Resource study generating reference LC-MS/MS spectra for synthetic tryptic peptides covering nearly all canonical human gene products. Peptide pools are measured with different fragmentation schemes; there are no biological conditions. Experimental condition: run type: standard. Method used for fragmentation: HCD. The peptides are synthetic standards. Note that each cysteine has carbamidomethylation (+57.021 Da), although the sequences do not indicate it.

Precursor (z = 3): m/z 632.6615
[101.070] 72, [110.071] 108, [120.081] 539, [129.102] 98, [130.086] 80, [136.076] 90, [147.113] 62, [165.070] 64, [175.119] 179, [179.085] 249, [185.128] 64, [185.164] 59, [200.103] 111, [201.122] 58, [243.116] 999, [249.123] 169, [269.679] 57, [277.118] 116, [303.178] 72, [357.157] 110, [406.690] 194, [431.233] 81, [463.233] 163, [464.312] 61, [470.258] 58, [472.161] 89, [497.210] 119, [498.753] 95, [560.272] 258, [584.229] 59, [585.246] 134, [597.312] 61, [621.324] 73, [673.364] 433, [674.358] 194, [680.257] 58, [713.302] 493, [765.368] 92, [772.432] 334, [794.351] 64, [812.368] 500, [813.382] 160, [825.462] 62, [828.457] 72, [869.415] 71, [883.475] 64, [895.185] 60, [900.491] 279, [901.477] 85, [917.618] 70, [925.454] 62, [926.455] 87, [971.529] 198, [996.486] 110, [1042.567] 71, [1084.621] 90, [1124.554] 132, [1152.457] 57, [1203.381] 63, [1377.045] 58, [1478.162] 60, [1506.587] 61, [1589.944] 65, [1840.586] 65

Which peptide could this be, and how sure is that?
HSCSLQVLAQVLEQQR
Probability correct: 0.99

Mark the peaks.
b7 812.368
b6 713.302
y5 673.364
y6 772.432
y7 900.491
y4 560.272
y8 971.529
b7^2 406.690
y1 175.119
b8^2 463.233
b5 585.246
b10 1124.554
int. AQ 200.103
b6^2 357.157
b9 996.486
imm H 110.071
b9^2 498.753
y9 1084.621
b4 472.161
y3 431.233
imm Q 101.070
y2 303.178
int. LA 185.128
b8 925.454
int. QVLE 470.258
int. SL 201.122